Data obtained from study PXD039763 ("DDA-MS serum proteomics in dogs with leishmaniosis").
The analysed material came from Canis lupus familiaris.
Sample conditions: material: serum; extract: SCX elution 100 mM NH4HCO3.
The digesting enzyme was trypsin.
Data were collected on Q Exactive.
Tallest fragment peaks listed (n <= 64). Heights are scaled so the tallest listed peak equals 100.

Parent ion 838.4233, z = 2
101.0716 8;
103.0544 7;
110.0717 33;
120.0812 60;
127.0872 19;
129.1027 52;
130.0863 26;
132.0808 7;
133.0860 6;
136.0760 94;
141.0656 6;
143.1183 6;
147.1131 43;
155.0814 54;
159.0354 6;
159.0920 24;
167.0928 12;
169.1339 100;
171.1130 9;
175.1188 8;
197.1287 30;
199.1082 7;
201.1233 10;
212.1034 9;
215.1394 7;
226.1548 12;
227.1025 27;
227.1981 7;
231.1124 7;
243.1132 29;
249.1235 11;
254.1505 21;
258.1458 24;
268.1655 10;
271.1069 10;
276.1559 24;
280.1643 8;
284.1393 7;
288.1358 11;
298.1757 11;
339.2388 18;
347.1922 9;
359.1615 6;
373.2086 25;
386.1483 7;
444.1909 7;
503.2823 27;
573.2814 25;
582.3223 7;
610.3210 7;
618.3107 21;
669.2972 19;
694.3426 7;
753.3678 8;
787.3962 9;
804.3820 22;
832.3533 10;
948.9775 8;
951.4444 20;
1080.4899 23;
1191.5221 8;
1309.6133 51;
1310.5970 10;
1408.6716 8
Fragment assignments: [(147.1131, "y1 +K"), (276.1559, "y2 +E"), (503.2823, "y4 +NL"), (618.3107, "y5 +D"), (804.3820, "y6 +W"), (1080.4899, "y8 +EF"), (1309.6133, "y10 +TQ"), (1408.6716, "y11 +V"), (753.3678, "y12++ +P"), (171.1130, "b2 +IG"), (268.1655, "b3 +P"), (129.1027, "y1-H2O"), (130.0863, "y1-NH3"), (258.1458, "y2-H2O"), (1191.5221, "y9-NH3"), (143.1183, "a2"), (254.1505, "int GPV"), (280.1643, "int PVT-H2O"), (298.1757, "int PVT"), (101.0716, "Q immonium"), (120.0812, "F immonium"), (159.0920, "W immonium")]
Shortlist:
1) IGPVTQEFWDNLEK: low
2) LGPVTQEFWDNLEK: low